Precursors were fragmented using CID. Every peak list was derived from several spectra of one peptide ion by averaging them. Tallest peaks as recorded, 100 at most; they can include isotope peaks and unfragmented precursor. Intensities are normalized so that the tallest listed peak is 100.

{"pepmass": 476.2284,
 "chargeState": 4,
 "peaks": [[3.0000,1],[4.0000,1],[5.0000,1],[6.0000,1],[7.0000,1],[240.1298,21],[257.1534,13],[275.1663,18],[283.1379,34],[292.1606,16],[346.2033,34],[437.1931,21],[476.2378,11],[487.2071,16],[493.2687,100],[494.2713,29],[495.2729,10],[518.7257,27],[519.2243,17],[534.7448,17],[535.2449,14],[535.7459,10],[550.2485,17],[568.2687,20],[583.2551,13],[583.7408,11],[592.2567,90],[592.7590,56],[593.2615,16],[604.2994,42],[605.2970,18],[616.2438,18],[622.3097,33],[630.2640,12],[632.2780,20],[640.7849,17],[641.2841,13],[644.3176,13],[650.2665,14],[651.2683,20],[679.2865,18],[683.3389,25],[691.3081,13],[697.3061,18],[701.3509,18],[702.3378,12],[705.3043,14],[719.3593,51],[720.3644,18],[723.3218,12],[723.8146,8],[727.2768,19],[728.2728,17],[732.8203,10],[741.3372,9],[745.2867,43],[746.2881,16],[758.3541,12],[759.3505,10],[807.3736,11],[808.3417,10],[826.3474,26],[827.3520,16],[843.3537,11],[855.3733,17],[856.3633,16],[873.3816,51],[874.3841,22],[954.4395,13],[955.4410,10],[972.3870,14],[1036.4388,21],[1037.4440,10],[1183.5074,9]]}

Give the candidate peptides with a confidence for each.
- FYKEEEKNDPEFAQK (high)

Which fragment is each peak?
493.2687	y4
592.2567	b9++
592.7590	b9++ 13C
719.3593	y6
604.2994	y5-H2O
346.2033	y3
283.1379	a2
622.3097	y5
494.2713	y4 13C
826.3474	b6
568.2687	b4
275.1663	y2
720.3644	y6 13C
701.3509	y6-H2O
605.2970	y5-H2O 13C
697.3061	b5
550.2485	internal YKEE
534.7448	b8++
640.7849	b10++
292.1606	internal YK
487.2071	internal EKND
827.3520	b6 13C
593.2615	b9++ 13C2
535.2449	b8++ 13C
705.3043	b11++
641.2841	b10++ 13C
257.1534	y2-H2O
583.2551	b9-H2O++
954.4395	b7
723.3218	y12-H2O++
702.3378	y6-NH3
583.7408	b9-NH3++
808.3417	b6-H2O
495.2729	y4 13C2
535.7459	b8++ 13C2
955.4410	b7 13C
1183.5074	b9
723.8146	y12-NH3++